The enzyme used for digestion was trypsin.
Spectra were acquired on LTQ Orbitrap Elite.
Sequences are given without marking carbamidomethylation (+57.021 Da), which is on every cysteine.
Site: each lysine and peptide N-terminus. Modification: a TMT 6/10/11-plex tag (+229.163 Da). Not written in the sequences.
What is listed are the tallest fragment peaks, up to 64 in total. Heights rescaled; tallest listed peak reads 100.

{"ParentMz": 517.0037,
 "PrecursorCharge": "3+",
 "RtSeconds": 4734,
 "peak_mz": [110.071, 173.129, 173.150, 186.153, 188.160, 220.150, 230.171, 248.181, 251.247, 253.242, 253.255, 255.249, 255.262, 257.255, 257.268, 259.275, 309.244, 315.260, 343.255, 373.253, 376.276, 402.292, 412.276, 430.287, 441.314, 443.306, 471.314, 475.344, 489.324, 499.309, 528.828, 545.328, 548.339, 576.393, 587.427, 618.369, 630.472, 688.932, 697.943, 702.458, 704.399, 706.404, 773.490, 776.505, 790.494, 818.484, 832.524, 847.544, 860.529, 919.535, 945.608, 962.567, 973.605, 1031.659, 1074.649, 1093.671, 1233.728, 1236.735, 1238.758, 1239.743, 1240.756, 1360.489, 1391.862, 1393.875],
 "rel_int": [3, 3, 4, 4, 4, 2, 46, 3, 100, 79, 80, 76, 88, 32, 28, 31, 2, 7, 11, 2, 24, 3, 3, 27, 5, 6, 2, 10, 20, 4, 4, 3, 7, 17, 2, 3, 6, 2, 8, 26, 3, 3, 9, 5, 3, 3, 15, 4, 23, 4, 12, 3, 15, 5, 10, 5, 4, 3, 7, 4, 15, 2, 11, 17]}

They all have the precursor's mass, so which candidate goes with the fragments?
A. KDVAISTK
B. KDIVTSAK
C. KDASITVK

The answer is C, KDASITVK. Matched b and y ions stand at 5 for A, 5 for B and 12 for C.

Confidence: firm
Annotation: 230.171 -> intact tag | 376.276 -> y1 | 475.344 -> y2 | 528.828 -> b6-H2O++ | 576.393 -> y3 | 587.427 -> b1 | 702.458 -> b2 | 773.490 -> b3 | 776.505 -> y5 | 832.524 -> a4 | 847.544 -> y6 | 860.529 -> b4 | 945.608 -> a5 | 962.567 -> y7 | 973.605 -> b5 | 1074.649 -> b6